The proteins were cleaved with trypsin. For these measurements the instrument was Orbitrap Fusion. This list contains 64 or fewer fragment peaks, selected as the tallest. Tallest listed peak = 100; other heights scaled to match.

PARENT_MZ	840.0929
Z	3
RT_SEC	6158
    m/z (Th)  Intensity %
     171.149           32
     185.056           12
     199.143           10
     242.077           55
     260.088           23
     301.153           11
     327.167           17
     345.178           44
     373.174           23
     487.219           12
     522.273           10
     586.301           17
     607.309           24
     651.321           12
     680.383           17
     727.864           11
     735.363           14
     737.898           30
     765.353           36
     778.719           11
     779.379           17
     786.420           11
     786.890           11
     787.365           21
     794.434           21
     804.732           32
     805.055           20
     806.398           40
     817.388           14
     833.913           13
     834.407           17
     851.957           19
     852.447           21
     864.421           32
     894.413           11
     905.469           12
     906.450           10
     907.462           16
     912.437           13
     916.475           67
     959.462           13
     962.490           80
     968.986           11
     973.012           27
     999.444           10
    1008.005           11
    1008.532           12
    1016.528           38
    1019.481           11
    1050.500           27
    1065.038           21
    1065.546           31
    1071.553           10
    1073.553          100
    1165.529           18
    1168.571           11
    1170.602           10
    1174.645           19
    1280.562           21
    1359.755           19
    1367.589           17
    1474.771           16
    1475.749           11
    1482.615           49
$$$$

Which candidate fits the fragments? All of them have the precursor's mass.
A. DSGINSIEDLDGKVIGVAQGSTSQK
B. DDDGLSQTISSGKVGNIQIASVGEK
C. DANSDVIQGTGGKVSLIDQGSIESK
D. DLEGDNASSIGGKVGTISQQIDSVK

A. Matched b and y ions stand at 19 for A, 0 for B, 1 for C and 0 for D.

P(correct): 99%
Fragment assignments:
b2-H2O 185.056
b3-H2O 242.077
b3 260.088
DGK internal 301.153
y3-NH3 345.178
b4 373.174
b5 487.219
y6 607.309
y14^2+ 680.383
y7 735.363
y15^2+ 737.898
y16^2+ 794.434
y8 806.398
p-NH3^3+ 834.407
y17^2+ 851.957
y9 905.469
y18-H2O^2+ 907.462
y18^2+ 916.475
y10 962.490
y19^2+ 973.012
y20-NH3^2+ 1008.005
y20^2+ 1016.528
y21-NH3^2+ 1065.038
y21-NH3^2+ M+1 1065.546
y21^2+ 1073.553
y12 1174.645
y14 1359.755
y15 1474.771